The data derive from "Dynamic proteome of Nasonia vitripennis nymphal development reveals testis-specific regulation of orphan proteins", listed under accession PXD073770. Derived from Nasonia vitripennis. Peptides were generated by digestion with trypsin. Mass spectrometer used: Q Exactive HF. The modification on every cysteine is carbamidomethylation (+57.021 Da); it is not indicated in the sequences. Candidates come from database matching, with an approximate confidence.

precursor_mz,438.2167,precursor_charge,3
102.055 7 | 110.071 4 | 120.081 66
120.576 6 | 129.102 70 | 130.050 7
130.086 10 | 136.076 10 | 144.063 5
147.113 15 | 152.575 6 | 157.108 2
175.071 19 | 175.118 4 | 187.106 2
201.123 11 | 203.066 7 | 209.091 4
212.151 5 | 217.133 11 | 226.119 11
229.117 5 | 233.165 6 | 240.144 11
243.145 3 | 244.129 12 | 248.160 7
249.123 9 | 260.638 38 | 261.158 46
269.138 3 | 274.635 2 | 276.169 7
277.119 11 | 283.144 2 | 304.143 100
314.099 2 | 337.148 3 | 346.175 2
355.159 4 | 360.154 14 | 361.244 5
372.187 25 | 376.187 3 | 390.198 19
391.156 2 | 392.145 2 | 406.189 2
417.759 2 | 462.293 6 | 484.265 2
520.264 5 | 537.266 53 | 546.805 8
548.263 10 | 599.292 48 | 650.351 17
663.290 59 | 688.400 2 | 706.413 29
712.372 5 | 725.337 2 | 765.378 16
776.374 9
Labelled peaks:
102.055	imm(E)
120.081	imm(F)
129.102	y1-H2O
130.086	y1-NH3
144.063	b2-NH3^2
147.113	y1
152.575	b2^2
201.123	internal DL-CO
229.117	internal DL
240.144	b2-CH4SO
243.145	y2-H2O
244.129	y2-NH3
249.123	internal FE-CO
261.158	y2
269.138	y4^2
274.635	b4^2
277.119	internal FE
304.143	b2
360.154	internal PFD
372.187	y3-H2O
376.187	internal FDL
390.198	y3
484.265	b4-CH4SO
537.266	y4
548.263	b4
599.292	b5-CH4SO
650.351	y5
663.290	b5
712.372	b6-CH4SO
765.378	y6
776.374	b6
Proposed sequence: RM(ox)PFDLFENK (prob. 99%)
Modified residues: oxidation on M2
Calculated mass: 1311.6282 Da
Error: +0.1 ppm
Explained intensity: 74%
Backbone bonds with an ion: 7 of 9
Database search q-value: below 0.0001
From protein: Heat shock protein 83 (A0A7M7GKI1)
Taxon: Nasonia vitripennis
Measured neutral mass: 1311.628 Da